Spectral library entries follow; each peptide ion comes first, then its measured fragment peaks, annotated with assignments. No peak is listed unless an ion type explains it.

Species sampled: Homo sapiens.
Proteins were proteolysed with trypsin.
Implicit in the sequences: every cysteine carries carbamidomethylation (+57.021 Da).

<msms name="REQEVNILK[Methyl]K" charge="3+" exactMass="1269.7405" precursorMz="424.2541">
<msms>
<pt mz="147.1127" y="18" ann="y1"/>
<pt mz="272.1328" y="3" ann="b4²⁺"/>
<pt mz="286.1509" y="15" ann="b2"/>
<pt mz="289.2232" y="15" ann="y2"/>
<pt mz="402.3069" y="24" ann="y3"/>
<pt mz="414.2079" y="37" ann="b3"/>
<pt mz="515.2559" y="23" ann="a4"/>
<pt mz="515.3903" y="14" ann="y4"/>
<pt mz="526.2286" y="5" ann="b4-NH3"/>
<pt mz="543.2525" y="100" ann="b4"/>
<pt mz="612.4125" y="11" ann="y5-NH3"/>
<pt mz="614.3229" y="5" ann="a5"/>
<pt mz="629.4332" y="48" ann="y5"/>
<pt mz="642.3215" y="15" ann="b5"/>
<pt mz="756.3622" y="23" ann="b6"/>
</msms>
</msms>
Probability correct: 0.85
Other contenders: REQEVNILKK[Methyl] - 0.05

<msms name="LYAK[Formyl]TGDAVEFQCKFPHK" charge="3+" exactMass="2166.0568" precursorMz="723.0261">
<msms>
<pt mz="147.1128" y="32" ann="y1"/>
<pt mz="244.0928" y="11" ann="int. GDA"/>
<pt mz="249.1600" y="100" ann="a2"/>
<pt mz="266.1602" y="7" ann="y2-H2O"/>
<pt mz="277.1550" y="49" ann="b2"/>
<pt mz="284.1698" y="13" ann="y2"/>
<pt mz="329.1831" y="8" ann="int. AK[Formyl]T"/>
<pt mz="381.2245" y="35" ann="y3"/>
<pt mz="391.1969" y="11" ann="int. YAK[Formyl]"/>
<pt mz="528.2914" y="16" ann="y4"/>
<pt mz="660.3221" y="8" ann="y10²⁺"/>
<pt mz="816.4177" y="18" ann="y6"/>
<pt mz="823.3956" y="9" ann="y14-H2O²⁺"/>
<pt mz="823.8837" y="8" ann="y14-NH3²⁺"/>
<pt mz="937.4459" y="9" ann="y16-NH3²⁺"/>
<pt mz="944.4778" y="13" ann="y7"/>
<pt mz="945.9657" y="56" ann="y16²⁺"/>
<pt mz="1091.5615" y="28" ann="y8"/>
<pt mz="1220.6063" y="29" ann="y9"/>
<pt mz="1390.6873" y="10" ann="y11"/>
<pt mz="1562.7450" y="29" ann="y13"/>
<pt mz="1663.7854" y="91" ann="y14"/>
<pt mz="1819.8873" y="52" ann="y15"/>
<pt mz="2053.9961" y="23" ann="y17"/>
</msms>
</msms>
Probability correct: 0.90

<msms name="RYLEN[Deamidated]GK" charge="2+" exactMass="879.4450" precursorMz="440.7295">
<msms>
<pt mz="147.1128" y="67" ann="y1"/>
<pt mz="186.1230" y="13" ann="y2-H2O"/>
<pt mz="187.1079" y="19" ann="y2-NH3"/>
<pt mz="204.1342" y="75" ann="y2"/>
<pt mz="319.1604" y="14" ann="y3"/>
<pt mz="320.1748" y="7" ann="b2"/>
<pt mz="405.2622" y="6" ann="a3"/>
<pt mz="433.2607" y="9" ann="b3"/>
<pt mz="534.3032" y="10" ann="a4"/>
<pt mz="562.2986" y="41" ann="b4"/>
<pt mz="660.3063" y="9" ann="b5-NH3"/>
<pt mz="677.3263" y="100" ann="b5"/>
<pt mz="734.3508" y="50" ann="b6"/>
</msms>
</msms>
Probability correct: 0.98